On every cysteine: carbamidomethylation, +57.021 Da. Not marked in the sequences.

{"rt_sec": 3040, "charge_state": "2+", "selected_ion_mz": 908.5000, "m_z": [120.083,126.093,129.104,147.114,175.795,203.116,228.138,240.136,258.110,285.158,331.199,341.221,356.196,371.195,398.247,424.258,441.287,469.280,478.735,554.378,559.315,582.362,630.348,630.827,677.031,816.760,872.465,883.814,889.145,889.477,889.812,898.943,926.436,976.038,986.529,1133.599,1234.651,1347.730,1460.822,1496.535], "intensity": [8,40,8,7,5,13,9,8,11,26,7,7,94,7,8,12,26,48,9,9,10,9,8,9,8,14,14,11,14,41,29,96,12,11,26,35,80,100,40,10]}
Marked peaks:
- 147.114: y1 +K
- 331.199: y3 +SP
- 559.315: y5 +LD
- 630.348: y6 +A
- 986.529: y9 +DQL
- 1133.599: y10 +F
- 1234.651: y11 +T
- 1347.730: y12 +L
- 1460.822: y13 +I
- 356.196: b4
- 469.280: b5 +I
- 582.362: b6 +L
- 129.104: y1-H2O
- 441.287: a5
- 120.083: imm. F
Proposed peptides:
1. (+42.01)-AGGKILTFDQLALDSPK (confident)
Mass error: +4.2 ppm
Explained intensity: 54%
Cleavages seen: 9 of 16
From protein: Large ribosomal subunit protein eL18 (RPL18, Q07020)
Location: 116-132
Protein's organism: Homo sapiens
Stretches of unproven order: A1-K4, D9-L11, L13-D14, S15-P16

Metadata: Derived from Homo sapiens. The proteins were cleaved with trypsin. Which fragmentation method? HCD.